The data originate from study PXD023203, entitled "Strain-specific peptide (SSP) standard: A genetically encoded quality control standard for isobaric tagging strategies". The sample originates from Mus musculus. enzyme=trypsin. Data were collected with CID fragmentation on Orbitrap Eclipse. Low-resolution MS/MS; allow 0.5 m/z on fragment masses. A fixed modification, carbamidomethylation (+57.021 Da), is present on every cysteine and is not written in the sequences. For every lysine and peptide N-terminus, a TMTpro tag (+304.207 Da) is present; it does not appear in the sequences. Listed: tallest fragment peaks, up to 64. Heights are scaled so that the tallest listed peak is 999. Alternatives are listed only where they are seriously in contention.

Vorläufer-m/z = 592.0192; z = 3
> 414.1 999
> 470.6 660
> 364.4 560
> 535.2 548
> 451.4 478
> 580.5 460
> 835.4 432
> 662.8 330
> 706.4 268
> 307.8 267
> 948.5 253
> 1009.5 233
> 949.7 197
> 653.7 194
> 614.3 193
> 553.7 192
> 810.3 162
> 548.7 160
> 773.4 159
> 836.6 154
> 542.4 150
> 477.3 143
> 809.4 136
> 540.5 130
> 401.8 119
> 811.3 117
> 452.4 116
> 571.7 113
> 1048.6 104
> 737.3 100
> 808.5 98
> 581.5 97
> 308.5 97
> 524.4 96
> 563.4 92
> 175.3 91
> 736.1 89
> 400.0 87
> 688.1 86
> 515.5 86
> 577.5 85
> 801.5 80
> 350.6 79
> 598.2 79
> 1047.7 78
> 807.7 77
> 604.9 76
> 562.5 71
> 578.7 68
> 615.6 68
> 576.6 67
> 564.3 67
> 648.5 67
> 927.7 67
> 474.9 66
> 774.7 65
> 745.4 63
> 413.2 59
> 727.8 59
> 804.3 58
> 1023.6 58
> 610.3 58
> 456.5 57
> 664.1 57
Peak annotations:
b5^2: 414.1
b6^2: 470.6
b4^2: 364.4
b7^2: 535.2
y1: 451.4
y5: 835.4
b10^2: 662.8
y4: 706.4
b3^2: 307.8
y6: 948.5
b3: 614.3
y5 13C: 836.6
b2: 477.3
y1 13C: 452.4
b5-18: 808.5
y7^2: 524.4
y7: 1047.7
y6^2: 474.9
Hits: {"TAHIVLEDGT(-18.01)K": "50%", "TAHIVLED(-18.01)GTK": "40%"}
Same sequence; the site is what is uncertain.
Protein: Carbamoyl-phosphate synthase [ammonia], mitochondrial (Cps1, Q8C196)
Position in protein: 45-55